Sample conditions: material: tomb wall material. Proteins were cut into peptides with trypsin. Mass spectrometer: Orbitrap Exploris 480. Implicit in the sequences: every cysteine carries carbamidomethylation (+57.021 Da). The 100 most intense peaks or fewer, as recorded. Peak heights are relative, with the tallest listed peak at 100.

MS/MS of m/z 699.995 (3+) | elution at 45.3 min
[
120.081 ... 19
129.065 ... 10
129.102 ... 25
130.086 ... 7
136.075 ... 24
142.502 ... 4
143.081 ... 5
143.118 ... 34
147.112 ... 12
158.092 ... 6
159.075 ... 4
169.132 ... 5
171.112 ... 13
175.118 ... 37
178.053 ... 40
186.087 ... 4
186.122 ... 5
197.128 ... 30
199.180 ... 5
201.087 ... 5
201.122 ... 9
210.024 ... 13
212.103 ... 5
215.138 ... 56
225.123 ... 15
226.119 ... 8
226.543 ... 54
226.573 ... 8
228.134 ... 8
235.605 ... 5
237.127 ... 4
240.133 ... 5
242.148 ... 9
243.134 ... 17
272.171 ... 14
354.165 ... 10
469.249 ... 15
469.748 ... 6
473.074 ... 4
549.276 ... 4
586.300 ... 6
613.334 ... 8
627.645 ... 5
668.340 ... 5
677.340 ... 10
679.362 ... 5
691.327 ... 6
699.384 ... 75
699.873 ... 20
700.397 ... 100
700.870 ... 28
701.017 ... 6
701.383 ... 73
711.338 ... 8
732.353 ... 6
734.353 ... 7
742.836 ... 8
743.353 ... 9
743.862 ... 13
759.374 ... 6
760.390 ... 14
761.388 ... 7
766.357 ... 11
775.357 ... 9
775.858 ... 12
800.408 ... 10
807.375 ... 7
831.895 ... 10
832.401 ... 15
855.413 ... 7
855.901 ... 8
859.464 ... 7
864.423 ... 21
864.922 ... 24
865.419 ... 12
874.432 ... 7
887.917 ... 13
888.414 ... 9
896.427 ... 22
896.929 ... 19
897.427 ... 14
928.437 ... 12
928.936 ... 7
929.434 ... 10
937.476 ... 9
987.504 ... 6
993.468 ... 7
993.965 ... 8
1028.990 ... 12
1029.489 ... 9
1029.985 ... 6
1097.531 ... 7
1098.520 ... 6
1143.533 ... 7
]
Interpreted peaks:
175.118  y1
549.276  y4
677.340  y6
742.836  y12++
807.375  y13++
928.437  y15++
243.134  b2
775.357  b13++
158.092  y1-NH3
896.427  y15-CH4SO++
225.123  b2-H2O
354.165  b3-H2O
1143.533  b9-NH3
766.357  b13-H2O++
215.138  a2
120.081  imm(F)
775.858  b13++ 13C
896.929  y15-CH4SO++ 13C
897.427  y15-CH4SO++ 13C2
928.936  y15++ 13C
929.434  y15++ 13C2
Top hit: EIELENRFENM[+15.9949]GAQM[+15.9949]VR
ID confidence: 90%
Elemental formula: C86H140N26O31S2 | Theoretical neutral mass: 2096.9619 Da | Intensity explained: 23% | Cleavages seen: 6 of 16 | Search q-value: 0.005 | Residues the ladder does not order: E1-I2, E3-L4, N6-M11, G12-A13, Q14-V16